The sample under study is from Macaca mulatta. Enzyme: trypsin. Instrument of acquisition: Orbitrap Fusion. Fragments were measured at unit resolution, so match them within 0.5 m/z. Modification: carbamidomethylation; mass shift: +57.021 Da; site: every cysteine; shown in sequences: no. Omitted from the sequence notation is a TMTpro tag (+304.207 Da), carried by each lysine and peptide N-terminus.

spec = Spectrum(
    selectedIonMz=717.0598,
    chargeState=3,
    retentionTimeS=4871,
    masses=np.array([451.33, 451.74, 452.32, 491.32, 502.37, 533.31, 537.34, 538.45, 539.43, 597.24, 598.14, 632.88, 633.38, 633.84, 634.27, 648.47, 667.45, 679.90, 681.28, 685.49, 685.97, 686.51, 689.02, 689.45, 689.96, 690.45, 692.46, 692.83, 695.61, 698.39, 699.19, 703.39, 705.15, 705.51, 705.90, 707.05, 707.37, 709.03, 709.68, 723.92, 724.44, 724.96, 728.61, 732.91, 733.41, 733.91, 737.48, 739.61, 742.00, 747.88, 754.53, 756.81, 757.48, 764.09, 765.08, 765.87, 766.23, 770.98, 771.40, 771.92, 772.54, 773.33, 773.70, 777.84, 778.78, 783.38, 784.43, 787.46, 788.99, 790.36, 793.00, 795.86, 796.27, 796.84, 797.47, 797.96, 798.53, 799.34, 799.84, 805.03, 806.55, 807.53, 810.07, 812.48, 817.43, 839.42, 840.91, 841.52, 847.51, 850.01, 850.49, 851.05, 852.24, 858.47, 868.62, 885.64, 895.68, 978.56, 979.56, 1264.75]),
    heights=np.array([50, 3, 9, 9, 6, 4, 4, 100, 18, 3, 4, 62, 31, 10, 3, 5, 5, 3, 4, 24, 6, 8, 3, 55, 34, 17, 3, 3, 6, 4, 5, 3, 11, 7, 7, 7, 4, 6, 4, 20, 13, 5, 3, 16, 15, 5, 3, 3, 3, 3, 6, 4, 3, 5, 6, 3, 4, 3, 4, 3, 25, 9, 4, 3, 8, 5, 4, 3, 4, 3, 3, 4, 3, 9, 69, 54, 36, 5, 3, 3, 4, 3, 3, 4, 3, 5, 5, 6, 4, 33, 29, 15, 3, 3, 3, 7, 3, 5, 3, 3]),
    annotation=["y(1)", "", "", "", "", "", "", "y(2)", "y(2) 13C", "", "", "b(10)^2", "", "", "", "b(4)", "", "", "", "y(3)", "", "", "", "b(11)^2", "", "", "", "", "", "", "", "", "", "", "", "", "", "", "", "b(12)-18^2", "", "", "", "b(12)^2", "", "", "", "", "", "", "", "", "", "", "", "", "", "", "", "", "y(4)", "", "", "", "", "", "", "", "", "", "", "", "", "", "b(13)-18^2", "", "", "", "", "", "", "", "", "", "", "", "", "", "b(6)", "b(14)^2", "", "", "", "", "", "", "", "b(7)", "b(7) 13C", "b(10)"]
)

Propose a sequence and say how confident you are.
1. GNTAAQMSQALSFSK, 99%

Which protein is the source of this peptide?
Serpin B6 (LOC702046, A0A5F7Z7I9), residues 90 to 104 (shared; other genes: 2).

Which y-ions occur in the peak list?
y1, y2, y3 and y4.

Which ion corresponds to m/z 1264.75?
That peak, m/z 1264.75, is b(10): the first 10 residues (GNTAAQMSQA), charge 1+.